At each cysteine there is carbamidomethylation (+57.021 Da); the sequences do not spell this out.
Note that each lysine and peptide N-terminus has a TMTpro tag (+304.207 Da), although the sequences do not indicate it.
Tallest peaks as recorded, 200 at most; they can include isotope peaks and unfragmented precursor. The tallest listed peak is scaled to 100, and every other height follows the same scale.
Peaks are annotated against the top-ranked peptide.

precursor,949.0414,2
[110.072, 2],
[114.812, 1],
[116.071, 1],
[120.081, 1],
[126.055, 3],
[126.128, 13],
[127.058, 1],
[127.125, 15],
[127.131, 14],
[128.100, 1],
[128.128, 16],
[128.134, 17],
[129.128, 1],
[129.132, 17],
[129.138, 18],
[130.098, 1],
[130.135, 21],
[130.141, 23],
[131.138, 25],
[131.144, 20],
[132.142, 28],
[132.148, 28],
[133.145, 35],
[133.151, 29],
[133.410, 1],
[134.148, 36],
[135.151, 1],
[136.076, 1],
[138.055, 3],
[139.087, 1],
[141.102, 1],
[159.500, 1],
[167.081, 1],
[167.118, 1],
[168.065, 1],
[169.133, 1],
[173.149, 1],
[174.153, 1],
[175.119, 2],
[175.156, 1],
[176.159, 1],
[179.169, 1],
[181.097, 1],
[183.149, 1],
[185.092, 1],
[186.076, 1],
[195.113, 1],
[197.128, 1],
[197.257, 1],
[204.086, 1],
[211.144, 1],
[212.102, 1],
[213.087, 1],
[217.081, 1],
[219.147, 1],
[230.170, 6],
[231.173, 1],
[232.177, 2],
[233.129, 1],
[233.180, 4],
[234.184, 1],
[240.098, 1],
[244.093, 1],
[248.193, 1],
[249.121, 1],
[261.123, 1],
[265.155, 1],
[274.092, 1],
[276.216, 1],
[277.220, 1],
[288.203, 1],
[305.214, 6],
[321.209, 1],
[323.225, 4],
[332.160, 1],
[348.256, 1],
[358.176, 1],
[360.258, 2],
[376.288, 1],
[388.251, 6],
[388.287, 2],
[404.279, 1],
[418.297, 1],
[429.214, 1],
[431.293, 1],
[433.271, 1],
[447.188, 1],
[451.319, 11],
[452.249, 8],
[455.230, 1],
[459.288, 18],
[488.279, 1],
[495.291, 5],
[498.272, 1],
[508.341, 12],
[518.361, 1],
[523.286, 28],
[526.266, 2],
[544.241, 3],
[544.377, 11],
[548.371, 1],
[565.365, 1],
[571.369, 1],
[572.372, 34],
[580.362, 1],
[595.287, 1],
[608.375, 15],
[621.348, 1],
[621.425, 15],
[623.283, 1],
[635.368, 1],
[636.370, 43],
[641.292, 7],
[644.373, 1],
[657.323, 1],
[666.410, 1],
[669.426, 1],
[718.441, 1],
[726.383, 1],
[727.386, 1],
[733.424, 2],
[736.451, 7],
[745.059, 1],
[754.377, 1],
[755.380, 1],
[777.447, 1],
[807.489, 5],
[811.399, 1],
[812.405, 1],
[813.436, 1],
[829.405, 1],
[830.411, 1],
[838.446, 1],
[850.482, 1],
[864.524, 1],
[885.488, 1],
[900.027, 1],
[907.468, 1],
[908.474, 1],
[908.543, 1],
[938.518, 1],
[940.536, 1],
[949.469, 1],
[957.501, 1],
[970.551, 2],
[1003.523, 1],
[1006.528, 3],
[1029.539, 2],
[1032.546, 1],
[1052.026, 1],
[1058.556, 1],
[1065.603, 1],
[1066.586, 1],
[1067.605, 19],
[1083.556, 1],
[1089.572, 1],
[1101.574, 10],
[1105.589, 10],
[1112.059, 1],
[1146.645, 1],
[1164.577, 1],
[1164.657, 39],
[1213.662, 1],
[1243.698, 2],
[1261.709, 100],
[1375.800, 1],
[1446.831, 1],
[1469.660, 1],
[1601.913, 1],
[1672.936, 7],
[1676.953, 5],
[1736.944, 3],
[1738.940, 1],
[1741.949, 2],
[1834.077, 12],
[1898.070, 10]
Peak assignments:
1261.71: y9
636.37: b3
1164.66: y8
134.15: tag reporter
133.15: tag reporter
572.37: b3-CH4SO
133.15: tag reporter
132.14: tag reporter
523.29: b2
132.15: tag reporter
131.14: tag reporter
130.14: tag reporter
130.14: tag reporter
131.14: tag reporter
1067.61: y7
459.29: b2-CH4SO
129.14: tag reporter
129.13: tag reporter
128.13: tag reporter
128.13: tag reporter
621.43: y3
127.13: tag reporter
608.38: a3
127.13: tag reporter
126.13: tag reporter
508.34: y2
451.32: y1
452.25: b1
641.29: int PPPYAD
736.45: y4
305.21: tag ion
807.49: y5
495.29: a2
544.24: int PPYAD
526.27: int PPPYA
1243.70: y9-H2O
970.55: y6
733.42: b4
1146.65: y8-H2O
669.43: b4-CH4SO
447.19: int PYAD
136.08: imm Y
195.11: int PP
455.23: int PPPY
167.12: int PP-CO
129.13: tag reporter
429.21: int PPYA
261.12: int PY
358.18: int PPY
233.13: int PY-CO
657.32: int PPYADL
135.15: tag reporter
183.15: int IP-CO
211.14: int IP
332.16: int PYA
718.44: y4-H2O
Rank 1: M[+15.9949]AIPPPYADLGK (near certain, 99%)
Calculated monoisotopic mass: 1896.0676 Da | Precursor error: +0.3 ppm | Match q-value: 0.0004 | Protein: Non-selective voltage-gated ion channel VDAC1 (VDAC1, A0A9F2W7P8) | Neutral mass: 1896.068 Da | Residues the ladder does not order: none

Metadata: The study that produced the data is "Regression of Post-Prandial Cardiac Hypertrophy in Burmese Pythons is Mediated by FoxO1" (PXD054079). The sample material stems from Python bivittatus. Protease: trypsin. Mass spectrometer: Q Exactive HF-X. Multiply charged fragments may be listed at their singly charged m/z, since the data were charge-deconvoluted.